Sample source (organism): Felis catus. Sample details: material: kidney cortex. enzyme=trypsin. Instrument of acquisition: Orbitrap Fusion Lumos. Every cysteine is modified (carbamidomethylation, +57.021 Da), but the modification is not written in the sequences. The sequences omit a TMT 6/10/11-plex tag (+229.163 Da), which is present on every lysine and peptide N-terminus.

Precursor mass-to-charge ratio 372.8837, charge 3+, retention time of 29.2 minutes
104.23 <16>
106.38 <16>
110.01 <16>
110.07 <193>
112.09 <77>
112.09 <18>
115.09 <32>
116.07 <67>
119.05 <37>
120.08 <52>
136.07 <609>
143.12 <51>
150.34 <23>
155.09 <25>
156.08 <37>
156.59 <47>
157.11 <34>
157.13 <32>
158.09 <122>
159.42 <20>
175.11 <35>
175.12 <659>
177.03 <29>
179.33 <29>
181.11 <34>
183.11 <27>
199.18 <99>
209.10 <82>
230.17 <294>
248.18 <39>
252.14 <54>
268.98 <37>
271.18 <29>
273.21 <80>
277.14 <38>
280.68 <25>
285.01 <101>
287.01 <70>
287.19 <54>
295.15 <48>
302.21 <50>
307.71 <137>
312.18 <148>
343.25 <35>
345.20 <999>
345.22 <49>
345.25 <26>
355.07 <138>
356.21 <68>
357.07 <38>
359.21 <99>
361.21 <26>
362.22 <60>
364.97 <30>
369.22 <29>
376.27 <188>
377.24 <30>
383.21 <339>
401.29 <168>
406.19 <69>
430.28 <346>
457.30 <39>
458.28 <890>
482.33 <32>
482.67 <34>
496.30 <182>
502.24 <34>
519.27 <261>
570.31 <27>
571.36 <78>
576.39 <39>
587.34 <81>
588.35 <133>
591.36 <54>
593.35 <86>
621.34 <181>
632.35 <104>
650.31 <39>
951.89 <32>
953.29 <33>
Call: DIYLAHR, probability 0.95
PTMs: only the fixed ones
Elemental formula: C48[13C]4H82N13[15N]O13
Calculated monoisotopic mass: 1115.6290 Da
Precursor error: +0.2 ppm
Explained intensity: 61%
Bonds covered: 6 of 6
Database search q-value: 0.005
Taxon: Felis catus
Residues whose order the peaks leave open: none
Interpreted peaks: {"110.07": "imm H", "112.09": "imm R-NH3", "136.07": "imm Y", "156.59": "y2++", "157.11": "y1-H2O", "158.09": "y1-NH3", "175.12": "y1", "181.11": "int(AH-CO)", "209.10": "int(AH)", "230.17": "whole tag", "295.15": "y2-NH3", "312.18": "y2", "345.20": "b1", "383.21": "y3", "430.28": "a2", "458.28": "b2", "496.30": "y4", "593.35": "a3", "621.34": "b3"}